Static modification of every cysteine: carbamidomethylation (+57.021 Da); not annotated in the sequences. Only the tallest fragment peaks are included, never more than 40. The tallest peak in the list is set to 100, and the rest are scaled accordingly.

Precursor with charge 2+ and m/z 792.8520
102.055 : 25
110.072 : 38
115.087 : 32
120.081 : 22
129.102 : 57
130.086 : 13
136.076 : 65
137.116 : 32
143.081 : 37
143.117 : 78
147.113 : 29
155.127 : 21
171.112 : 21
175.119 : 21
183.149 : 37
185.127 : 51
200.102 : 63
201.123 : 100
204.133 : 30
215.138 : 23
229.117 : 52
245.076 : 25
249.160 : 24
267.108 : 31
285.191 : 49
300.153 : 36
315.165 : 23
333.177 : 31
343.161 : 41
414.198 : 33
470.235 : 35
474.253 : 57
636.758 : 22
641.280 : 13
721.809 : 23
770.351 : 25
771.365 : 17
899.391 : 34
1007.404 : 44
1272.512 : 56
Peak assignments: imm. E = 102.055, imm. H = 110.072, a2 = 115.087, y1-H2O = 129.102, y1-NH3 = 130.086, b2 = 143.081, y1 = 147.113, b3 = 200.102, y2 = 204.133, y3-H2O = 315.165, y3 = 333.177, y4 = 470.235, y10^2+ = 636.758, y12^2+ = 721.809, y6 = 770.351, y7 = 899.391, y10 = 1272.512
ID: AAGIDEQ[Deamidated]ENWHEGK
Est. probability: 99%
Elemental formula: C67H97N19O26
Monoisotopic mass: 1583.6852 Da
Protein match: Cytosol aminopeptidase (LAP3, P28838)

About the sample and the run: Organism of origin: Homo sapiens. The sample: material: formalin-fixed paraffin-embedded tumor tissue; clinical group: diffuse large B-cell lymphoma; mixed: patient tumor and super-SILAC cell line standard; extract: tryptic peptides, strong anion exchange fractionation. Proteolytic enzyme: trypsin. Peptide fragmentation: HCD.